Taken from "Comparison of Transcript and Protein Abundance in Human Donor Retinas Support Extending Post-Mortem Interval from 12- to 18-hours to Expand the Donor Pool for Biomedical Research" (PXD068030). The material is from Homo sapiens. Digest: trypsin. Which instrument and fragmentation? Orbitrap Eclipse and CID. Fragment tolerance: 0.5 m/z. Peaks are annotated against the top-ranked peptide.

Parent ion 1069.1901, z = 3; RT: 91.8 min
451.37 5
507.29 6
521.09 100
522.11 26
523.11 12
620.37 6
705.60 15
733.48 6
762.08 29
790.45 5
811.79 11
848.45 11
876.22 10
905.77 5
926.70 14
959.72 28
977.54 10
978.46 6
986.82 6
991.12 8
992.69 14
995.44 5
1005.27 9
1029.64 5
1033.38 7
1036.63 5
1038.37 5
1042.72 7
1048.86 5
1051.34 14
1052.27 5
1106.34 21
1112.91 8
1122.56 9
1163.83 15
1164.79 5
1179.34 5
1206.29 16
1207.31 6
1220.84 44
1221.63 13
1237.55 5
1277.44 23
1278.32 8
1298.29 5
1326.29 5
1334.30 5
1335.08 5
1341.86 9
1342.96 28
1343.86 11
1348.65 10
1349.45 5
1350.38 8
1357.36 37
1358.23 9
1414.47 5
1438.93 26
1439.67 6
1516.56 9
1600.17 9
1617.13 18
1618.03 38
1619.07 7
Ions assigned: 507.29 -> y4, 620.37 -> y5, 733.48 -> y6, 848.45 -> y7, 977.54 -> y8, 705.60 -> y9++, 762.08 -> y10++, 811.79 -> y11++, 876.22 -> y12++, 926.70 -> y13++, 991.12 -> y14++, 1048.86 -> y15++, 1163.83 -> y17++, 1220.84 -> y18++, 1277.44 -> y19++, 1357.36 -> y20++, 1438.93 -> y21++, 959.72 -> y21+++, 992.69 -> y22+++, 995.44 -> b8, 1350.38 -> b20++, 1414.47 -> b21++, 1516.56 -> b23++, 1106.34 -> y16++ or b16-H2O++
Possible sequences:
#1 ETVYC(+57.02)LNDDDETEVLK(+304.21)EDIIQGFR [confident, 99%]
PTMs: carbamidomethylation on C5 and a TMTpro tag on K16 | Chemical formula: C132[13C]7H218N32[15N]2O50S | Theoretical neutral mass: 3204.5457 Da | Precursor error: +0.9 ppm | Bond coverage: 21 of 23 | Species: Homo sapiens | Residues whose order the peaks leave open: E1-T2, G22-F23